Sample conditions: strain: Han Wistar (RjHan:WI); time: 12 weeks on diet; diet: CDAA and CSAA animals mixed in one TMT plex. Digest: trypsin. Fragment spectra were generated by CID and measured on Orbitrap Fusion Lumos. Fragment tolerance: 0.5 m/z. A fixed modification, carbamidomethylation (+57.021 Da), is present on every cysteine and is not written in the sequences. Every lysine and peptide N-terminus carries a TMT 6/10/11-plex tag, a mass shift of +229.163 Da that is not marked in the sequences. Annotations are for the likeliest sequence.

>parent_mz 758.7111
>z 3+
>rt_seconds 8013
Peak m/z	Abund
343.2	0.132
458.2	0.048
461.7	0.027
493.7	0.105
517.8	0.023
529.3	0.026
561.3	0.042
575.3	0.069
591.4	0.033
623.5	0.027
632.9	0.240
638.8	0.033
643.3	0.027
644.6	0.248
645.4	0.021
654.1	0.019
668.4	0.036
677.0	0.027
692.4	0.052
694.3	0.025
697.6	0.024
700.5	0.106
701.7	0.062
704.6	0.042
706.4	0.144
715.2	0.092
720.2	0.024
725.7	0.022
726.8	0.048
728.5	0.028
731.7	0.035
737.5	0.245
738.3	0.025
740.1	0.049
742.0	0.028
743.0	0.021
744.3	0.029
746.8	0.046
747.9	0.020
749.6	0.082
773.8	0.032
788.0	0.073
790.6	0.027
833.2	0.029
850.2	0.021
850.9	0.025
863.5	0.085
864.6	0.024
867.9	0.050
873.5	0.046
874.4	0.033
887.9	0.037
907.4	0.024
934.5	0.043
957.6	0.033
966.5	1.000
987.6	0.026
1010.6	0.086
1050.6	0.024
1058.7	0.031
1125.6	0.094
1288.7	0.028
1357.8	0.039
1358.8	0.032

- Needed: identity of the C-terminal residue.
  L/I, that is, leucine or isoleucine.

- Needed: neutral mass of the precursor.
  In daltons, 2273.111, from (m/z − 1.00728) × 3.

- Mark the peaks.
  * 343.2 = y3 +PNL
* 700.5 = y4 +K
* 863.5 = y5 +Y
* 1010.6 = y6 +F
* 1125.6 = y7 +D
* 1288.7 = y8 +Y
* 737.5 = y10^2+ +NA
* 458.2 = b6^2+
* 493.7 = b7^2+ +A
* 575.3 = b8^2+ +Y
* 632.9 = b9^2+ +D
* 706.4 = b10^2+ +F
* 788.0 = b11^2+ +Y
* 966.5 = b12^2+ +K
* 715.2 = b14^3+ +PN
* 644.6 = b12^3+ or y8^2+
* 864.6 = y5 13C

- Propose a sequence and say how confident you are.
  {"GTHM(+15.99)ENAYDFYKPNL": "very strong"}

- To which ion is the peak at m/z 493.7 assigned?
  m/z 493.7 is assigned as b7^2+, that is, the first 7 residues (GTHMENA), charge 2+.

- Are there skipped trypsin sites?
  Zero.